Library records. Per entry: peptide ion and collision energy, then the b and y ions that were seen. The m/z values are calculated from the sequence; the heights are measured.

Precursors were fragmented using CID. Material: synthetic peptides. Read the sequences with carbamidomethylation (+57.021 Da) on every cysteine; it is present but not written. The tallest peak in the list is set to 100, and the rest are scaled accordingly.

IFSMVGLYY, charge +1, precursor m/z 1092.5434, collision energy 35
345.145 1 y2
348.192 2 b3
458.229 1 y3
479.232 1 b4
515.250 1 y4
578.301 9 b5
614.318 8 y5
635.322 13 b6
745.359 5 y6
748.406 58 b7
832.391 7 y7
911.470 100 b8
979.459 1 y8

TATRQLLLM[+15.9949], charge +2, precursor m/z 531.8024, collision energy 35
166.053 34 y1
173.092 4 b2
274.140 1 b3
279.137 76 y2
336.195 1 b6²⁺
392.221 42 y3
395.236 1 y6²⁺
430.241 5 b4
445.760 10 y7²⁺
449.279 13 b8²⁺
481.279 2 y8²⁺
505.305 7 y4
558.299 5 b5
633.364 4 y5
671.383 52 b6
784.468 100 b7
789.465 3 y6
890.513 12 y7
897.552 94 b8
961.550 1 y8

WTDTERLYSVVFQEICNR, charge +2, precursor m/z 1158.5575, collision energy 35
403.161 1 b3
449.193 6 y3
504.209 4 b4
562.277 37 y4
626.304 2 b10²⁺
626.311 2 y10²⁺
633.251 2 b5
691.319 12 y5
749.372 1 b12²⁺
789.353 13 b6
813.402 2 b13²⁺
819.378 14 y6
842.435 100 y13²⁺
877.923 2 b14²⁺
902.437 6 b7
906.957 7 y14²⁺
934.465 3 b15²⁺
966.446 41 y7
1014.480 1 b16²⁺
1014.994 41 y16²⁺
1065.500 50 b8
1065.515 50 y8
1065.518 50 y17²⁺
1071.502 3 b17²⁺
1164.583 9 y9
1251.600 48 b10
1251.615 48 y10
1350.669 23 b11
1414.678 28 y11
1497.737 11 b12
1527.762 24 y12
1625.796 8 b13
1683.864 1 y13
1754.838 22 b14
1867.922 6 b15

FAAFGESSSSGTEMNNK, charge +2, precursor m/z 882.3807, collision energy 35
261.156 4 y2
290.150 12 b3
375.199 26 y3
437.218 11 b4
494.240 7 b5
506.239 42 y4
571.243 8 y11²⁺
623.282 26 b6
635.282 31 y5
664.275 8 y13²⁺
710.314 19 b7
736.329 18 y6
737.809 77 y14²⁺
773.328 79 y15²⁺
793.351 63 y7
797.346 24 b8
808.846 4 y16²⁺
967.415 61 y9
971.411 13 b10
1028.432 6 b11
1054.447 71 y10
1129.480 13 b12
1141.479 100 y11
1258.522 20 b13
1270.522 30 y12
1327.543 91 y13
1389.563 27 b14
1474.611 14 y14
1503.606 9 b15
1545.649 4 y15
1616.686 1 y16
1617.649 5 b16

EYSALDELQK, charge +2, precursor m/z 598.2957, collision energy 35
275.171 10 y2
293.113 6 b2
373.208 1 y6²⁺
380.145 3 b3
388.255 7 y3
408.727 1 y7²⁺
451.182 3 b4
452.243 19 y8²⁺
517.298 19 y4
533.774 3 y9²⁺
564.266 6 b5
632.325 100 y5
679.293 3 b6
745.409 56 y6
808.336 2 b7
816.446 16 y7
903.478 54 y8
921.420 3 b8
1049.479 7 b9
1066.542 1 y9

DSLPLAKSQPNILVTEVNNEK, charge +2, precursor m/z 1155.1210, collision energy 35
390.198 2 y3
413.203 1 b4
504.241 7 y4
526.287 1 b5
576.306 1 b11²⁺
597.324 8 b6
603.310 9 y5
685.370 1 y12²⁺
689.390 1 b13²⁺
725.419 4 b7
732.352 7 y6
749.399 1 y13²⁺
789.448 1 b15²⁺
792.915 1 y14²⁺
812.451 12 b8
833.400 37 y7
853.970 1 b16²⁺
856.963 11 y15²⁺
892.481 12 y16²⁺
903.504 1 b17²⁺
932.468 22 y8
940.510 28 b9
960.525 2 b18²⁺
997.549 78 y18²⁺
1017.547 2 b19²⁺
1037.563 1 b10
1045.552 30 y9
1054.092 10 y19²⁺
1082.068 7 b20²⁺
1097.608 62 y20²⁺
1151.605 1 b11
1158.636 1 y10
1264.690 9 b12
1272.679 4 y11
1369.732 100 y12
1377.774 7 b13
1476.842 14 b14
1497.791 10 y13
1577.890 4 b15
1584.823 51 y14
1706.932 7 b16
1712.918 15 y15
1783.955 5 y16
1806.001 5 b17
1897.039 1 y17
1920.044 2 b18
1994.092 2 y18

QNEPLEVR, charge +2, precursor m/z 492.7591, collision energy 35
175.119 13 y1
243.109 8 b2
258.661 1 y4²⁺
274.187 80 y2
307.187 42 y5²⁺
371.708 17 y6²⁺
372.151 17 b3
403.230 31 y3
469.204 2 b4
516.314 8 y4
582.288 1 b5
613.367 100 y5
711.331 9 b6
742.409 16 y6
810.399 4 b7
856.452 2 y7